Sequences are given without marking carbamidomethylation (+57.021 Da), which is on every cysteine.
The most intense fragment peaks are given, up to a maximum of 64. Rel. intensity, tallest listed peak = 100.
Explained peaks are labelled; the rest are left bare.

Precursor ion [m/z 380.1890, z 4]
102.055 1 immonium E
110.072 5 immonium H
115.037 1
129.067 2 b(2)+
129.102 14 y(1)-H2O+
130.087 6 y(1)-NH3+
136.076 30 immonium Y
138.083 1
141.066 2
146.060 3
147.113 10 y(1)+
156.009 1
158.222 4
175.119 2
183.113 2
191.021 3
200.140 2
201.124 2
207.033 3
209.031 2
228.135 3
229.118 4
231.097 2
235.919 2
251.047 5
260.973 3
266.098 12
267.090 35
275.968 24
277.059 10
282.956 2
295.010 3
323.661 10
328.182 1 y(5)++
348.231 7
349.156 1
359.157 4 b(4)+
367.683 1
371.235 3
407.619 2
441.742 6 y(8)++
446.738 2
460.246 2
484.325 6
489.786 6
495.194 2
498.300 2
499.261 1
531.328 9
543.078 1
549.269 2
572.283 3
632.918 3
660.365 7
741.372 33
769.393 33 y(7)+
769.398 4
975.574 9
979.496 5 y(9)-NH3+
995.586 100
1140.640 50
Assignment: AGETYNIGGHNEKK (0.90)
Modifications: none
Chemical formula: C64H100N20O23
Monoisotopic mass: 1516.7270 Da
Precursor error: -0.1 ppm
Bonds covered: 6 of 13
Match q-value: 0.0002
From protein: dTDP-glucose 4,6-dehydratase 1 (rfbB, P37759)
Protein positions: 252-265
Protein's organism: Escherichia coli
Residues whose order the peaks leave open: A1-G2, E3-T4, Y5-N6, H10-K13

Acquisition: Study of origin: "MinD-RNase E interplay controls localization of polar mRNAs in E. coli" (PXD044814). The sample is from Escherichia coli. Recorded for this sample: strain: chi1488 (minicell-producing); material: minicells (cell poles); extract: anti-GFP pull-down of MS2-GFP-bound RNA, on-bead tryptic digest. Proteins were proteolysed with trypsin. Instrument = Q Exactive Plus. Fragment m/z values are singly charged equivalents where a charge could be assigned, and as recorded otherwise.